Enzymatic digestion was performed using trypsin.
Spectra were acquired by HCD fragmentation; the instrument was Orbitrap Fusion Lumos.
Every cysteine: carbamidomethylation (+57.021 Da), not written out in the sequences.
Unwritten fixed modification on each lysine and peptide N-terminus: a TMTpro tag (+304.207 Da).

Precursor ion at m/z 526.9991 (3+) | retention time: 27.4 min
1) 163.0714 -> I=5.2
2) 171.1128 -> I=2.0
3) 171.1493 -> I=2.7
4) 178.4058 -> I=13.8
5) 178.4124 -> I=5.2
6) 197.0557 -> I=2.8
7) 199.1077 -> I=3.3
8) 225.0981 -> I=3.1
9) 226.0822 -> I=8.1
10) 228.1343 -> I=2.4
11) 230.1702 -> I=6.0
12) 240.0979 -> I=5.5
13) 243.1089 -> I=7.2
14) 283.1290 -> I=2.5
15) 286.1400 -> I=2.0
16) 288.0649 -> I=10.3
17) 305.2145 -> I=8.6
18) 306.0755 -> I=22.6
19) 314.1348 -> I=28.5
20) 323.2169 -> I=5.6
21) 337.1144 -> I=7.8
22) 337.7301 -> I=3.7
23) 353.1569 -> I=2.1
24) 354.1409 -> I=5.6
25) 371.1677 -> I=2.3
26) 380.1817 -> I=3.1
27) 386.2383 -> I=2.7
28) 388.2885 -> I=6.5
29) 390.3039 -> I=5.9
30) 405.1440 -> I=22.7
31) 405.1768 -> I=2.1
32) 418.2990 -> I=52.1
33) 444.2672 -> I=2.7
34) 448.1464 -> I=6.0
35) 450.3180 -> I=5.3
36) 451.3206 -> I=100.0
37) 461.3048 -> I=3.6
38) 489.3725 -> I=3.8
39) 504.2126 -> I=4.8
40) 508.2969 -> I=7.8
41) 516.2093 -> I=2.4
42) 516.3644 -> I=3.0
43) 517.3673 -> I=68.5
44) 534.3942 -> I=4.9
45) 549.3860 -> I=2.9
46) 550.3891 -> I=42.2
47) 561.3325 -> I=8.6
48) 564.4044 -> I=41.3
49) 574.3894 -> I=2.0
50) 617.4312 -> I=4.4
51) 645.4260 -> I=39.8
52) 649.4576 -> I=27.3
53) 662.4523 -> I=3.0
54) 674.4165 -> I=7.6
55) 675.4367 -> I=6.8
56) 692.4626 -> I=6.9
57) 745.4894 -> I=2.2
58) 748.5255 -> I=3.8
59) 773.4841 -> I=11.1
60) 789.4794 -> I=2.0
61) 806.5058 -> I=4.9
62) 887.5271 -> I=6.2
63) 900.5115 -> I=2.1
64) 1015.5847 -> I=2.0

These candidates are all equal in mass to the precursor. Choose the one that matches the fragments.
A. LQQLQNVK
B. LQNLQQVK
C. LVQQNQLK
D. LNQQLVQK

Answer C: LVQQNQLK.

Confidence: almost certain, 99%
Peaks accounted for:
y1	451.3206
y2	564.4044
y3	692.4626
y4	806.5058
b1	418.2990
b2	517.3673
b3	645.4260
b4	773.4841
b5	887.5271
b6	1015.5847
y3-NH3	675.4367
y4-NH3	789.4794
a1	390.3039
a2	489.3725
a3	617.4312
a4	745.4894
VQ internal	228.1343
QN internal	243.1089
QQN internal	371.1677
whole tag	305.2145